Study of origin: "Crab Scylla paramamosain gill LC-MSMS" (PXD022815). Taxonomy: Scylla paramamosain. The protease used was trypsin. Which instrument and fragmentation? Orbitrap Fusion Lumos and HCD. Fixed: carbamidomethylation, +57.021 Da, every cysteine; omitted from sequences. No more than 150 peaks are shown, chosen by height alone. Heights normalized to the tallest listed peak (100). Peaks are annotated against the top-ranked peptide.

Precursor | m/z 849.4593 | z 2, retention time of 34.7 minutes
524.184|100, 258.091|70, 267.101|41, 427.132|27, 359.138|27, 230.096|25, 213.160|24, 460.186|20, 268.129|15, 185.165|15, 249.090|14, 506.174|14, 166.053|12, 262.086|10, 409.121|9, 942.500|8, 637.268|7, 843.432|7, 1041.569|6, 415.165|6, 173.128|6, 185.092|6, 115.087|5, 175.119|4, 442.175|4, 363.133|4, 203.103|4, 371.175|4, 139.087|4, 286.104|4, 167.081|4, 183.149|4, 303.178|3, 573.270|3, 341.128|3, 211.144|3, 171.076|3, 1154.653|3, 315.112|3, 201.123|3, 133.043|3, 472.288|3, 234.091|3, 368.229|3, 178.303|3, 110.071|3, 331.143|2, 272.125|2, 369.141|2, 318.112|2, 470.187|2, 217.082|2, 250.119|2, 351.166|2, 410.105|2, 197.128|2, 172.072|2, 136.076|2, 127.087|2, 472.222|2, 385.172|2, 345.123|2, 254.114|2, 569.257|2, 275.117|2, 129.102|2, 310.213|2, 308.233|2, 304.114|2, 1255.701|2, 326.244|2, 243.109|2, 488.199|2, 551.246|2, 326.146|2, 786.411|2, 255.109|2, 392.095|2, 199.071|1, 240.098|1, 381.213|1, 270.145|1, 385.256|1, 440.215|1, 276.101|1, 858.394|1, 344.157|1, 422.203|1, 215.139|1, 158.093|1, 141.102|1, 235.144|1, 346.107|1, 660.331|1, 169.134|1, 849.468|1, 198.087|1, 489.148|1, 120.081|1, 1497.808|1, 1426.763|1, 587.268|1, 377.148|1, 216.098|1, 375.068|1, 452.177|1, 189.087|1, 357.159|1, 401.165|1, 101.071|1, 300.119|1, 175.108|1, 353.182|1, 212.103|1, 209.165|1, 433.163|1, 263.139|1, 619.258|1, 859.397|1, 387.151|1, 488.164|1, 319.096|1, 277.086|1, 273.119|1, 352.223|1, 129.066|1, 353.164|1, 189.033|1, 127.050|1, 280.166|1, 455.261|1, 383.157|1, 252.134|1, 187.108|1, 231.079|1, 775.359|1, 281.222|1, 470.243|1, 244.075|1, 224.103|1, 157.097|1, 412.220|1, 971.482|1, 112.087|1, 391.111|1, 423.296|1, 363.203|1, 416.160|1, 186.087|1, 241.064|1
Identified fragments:
m/z 175.119: y1 +R
m/z 385.256: y3 +PL
m/z 472.288: y4 +S
m/z 786.411: y7 +GQE
m/z 843.432: y8 +G
m/z 942.500: y9 +V
m/z 1041.569: y10 +V
m/z 1154.653: y11 +L
m/z 1255.701: y12 +T
m/z 1426.763: y14 +GN
m/z 1497.808: y15 +A
m/z 201.123: b2 +TV
m/z 158.093: y1-NH3
m/z 368.229: y3-NH3
m/z 455.261: y4-NH3
m/z 173.128: a2
m/z 849.468: precursor(2+)
m/z 101.071: Imm-Q
m/z 112.087: Imm-R-NH3
Candidate: TVAGNTLVVGGQESPLR
Estimated probability: 0.90
Modifications: none; Formula: C72H124N22O25; Bond coverage: 11 of 16; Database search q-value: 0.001; Protein match: Malectin domain-containing protein (O3P69_010704, A0AAW0TGD3); Protein's organism: Scylla paramamosain; Observed mass: 1696.904 Da; Specificity: one end was not made by the enzyme; Order not fixed by the main ion series: T1-V2, G4-N5, G11-E13, P15-L16